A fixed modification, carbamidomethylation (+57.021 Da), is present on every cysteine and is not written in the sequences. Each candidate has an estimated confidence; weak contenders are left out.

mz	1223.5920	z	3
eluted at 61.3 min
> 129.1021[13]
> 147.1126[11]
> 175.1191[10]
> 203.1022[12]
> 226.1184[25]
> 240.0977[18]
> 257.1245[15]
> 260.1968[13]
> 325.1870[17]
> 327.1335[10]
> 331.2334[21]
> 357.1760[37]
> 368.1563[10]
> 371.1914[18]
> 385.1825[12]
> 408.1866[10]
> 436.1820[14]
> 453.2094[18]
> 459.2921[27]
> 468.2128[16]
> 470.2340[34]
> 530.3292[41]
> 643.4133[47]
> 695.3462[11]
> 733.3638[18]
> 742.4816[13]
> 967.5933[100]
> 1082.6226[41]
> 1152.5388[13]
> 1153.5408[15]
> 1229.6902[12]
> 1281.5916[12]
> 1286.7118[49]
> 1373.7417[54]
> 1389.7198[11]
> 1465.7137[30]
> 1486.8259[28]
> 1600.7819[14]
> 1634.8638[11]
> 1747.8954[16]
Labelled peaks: 147.1126 [y1 +K] | 260.1968 [y2 +L] | 331.2334 [y3 +A] | 459.2921 [y4 +Q] | 530.3292 [y5 +A] | 643.4133 [y6 +L] | 742.4816 [y7 +V] | 967.5933 [y9 +PQ] | 1082.6226 [y10 +D] | 1229.6902 [y11 +F] | 1286.7118 [y12 +G] | 1373.7417 [y13 +S] | 1486.8259 [y14 +L] | 1747.8954 [y16 +NM[Oxidation]] | 470.2340 [b5] | 695.3462 [b7 +PQ] | 1152.5388 [b12] | 1281.5916 [b13 +Q[Deamidated]] | 129.1021 [y1-18] | 453.2094 [b5-17] | 226.1184 [int. PQ] | 257.1245 [int. QQ] | 325.1870 [int. PQV] | 385.1825 [int. QQQ] | 1153.5408 [b12 isotope]
Plausible peptides:
1. LAGNNPQGGSQQQ[Deamidated]QQQQQNM[Oxidation]LSGFDPQVLAQALK [low, 40%]
2. LAGNNPQGGSQQQQQ[Deamidated]QQQNM[Oxidation]LSGFDPQVLAQALK [very low, 10%]
3. LAGNNPQGGSQQQQQQ[Deamidated]QQNM[Oxidation]LSGFDPQVLAQALK [very low, 10%]
4. LAGNNPQGGSQQ[Deamidated]QQQQQQNM[Oxidation]LSGFDPQVLAQALK [very low, 5%]
5. none of these [very low, 35%]

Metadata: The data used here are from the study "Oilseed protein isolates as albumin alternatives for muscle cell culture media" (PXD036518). Recorded for this sample: organism: Brassica napus; material: rapeseed protein isolate; extract: alkaline extraction, acid precipitation, soluble at pH 7.2, ultrafiltration 3 kDa. The protein sample was treated with trypsin for digestion. Instrument: Orbitrap Exploris 480; fragmentation: HCD.